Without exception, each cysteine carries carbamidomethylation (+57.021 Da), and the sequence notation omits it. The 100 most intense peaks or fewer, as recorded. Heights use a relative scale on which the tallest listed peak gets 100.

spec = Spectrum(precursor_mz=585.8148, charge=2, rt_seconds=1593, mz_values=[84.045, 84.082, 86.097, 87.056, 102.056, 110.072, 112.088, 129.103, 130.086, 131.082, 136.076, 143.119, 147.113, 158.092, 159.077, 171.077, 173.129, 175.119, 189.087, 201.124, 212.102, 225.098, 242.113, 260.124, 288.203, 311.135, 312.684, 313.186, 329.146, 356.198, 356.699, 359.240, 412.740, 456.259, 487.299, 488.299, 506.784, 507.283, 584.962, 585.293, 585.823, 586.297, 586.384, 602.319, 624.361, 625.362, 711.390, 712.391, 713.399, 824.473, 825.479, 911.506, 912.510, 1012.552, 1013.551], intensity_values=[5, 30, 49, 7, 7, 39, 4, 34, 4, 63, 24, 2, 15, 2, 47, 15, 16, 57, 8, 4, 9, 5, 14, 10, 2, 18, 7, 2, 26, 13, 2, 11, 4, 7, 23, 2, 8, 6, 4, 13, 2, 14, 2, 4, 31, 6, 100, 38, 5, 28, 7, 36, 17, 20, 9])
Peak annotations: [(175.119, "y1"), (288.203, "y2"), (359.240, "y3"), (487.299, "y4"), (624.361, "y5"), (312.684, "y5^2"), (711.390, "y6"), (356.198, "y6^2"), (824.473, "y7"), (412.740, "y7^2"), (911.506, "y8"), (456.259, "y8^2"), (1012.552, "y9"), (506.784, "y9^2"), (159.077, "b2"), (260.124, "b3"), (158.092, "y1-NH3"), (242.113, "b3-H2O"), (329.146, "b4-H2O"), (131.082, "a2"), (171.077, "int TS-H2O"), (173.129, "int SI-CO"), (189.087, "int TS"), (201.124, "int SI"), (225.098, "int SH"), (313.186, "int QAI"), (84.045, "imm. Q-NH3"), (86.097, "imm. L/I"), (110.072, "imm. H"), (112.088, "imm. R-NH3"), (356.699, "y6^2 iso1"), (488.299, "y4 iso1"), (507.283, "y9^2 iso1"), (625.362, "y5 iso1"), (712.391, "y6 iso1"), (713.399, "y6 iso2"), (825.479, "y7 iso1"), (912.510, "y8 iso1"), (1013.551, "y9 iso1")]
First choice: SATSISHQAIR
Confidence: firm, 99%
Calculated monoisotopic mass: 1169.6153 Da; Precursor error: -0.2 ppm; Intensity explained: 80%; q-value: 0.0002; Stretches of unproven order: S1-A2

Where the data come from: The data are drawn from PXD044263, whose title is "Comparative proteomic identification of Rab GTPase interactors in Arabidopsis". Source organism: Arabidopsis thaliana. The sample: strain: Col-0; material: roots; treatment: naphthyl acetic acid; dose: 5 µM; time: 3 days after treatment (17 days growth); medium: 0.3x Murashige and Skoog, 1% sucrose, liquid; extract: anti-GFP co-immunoprecipitation of crosslinked microsomes. Proteins were subjected to digestion with trypsin. Measurements were performed with Q Exactive as the instrument.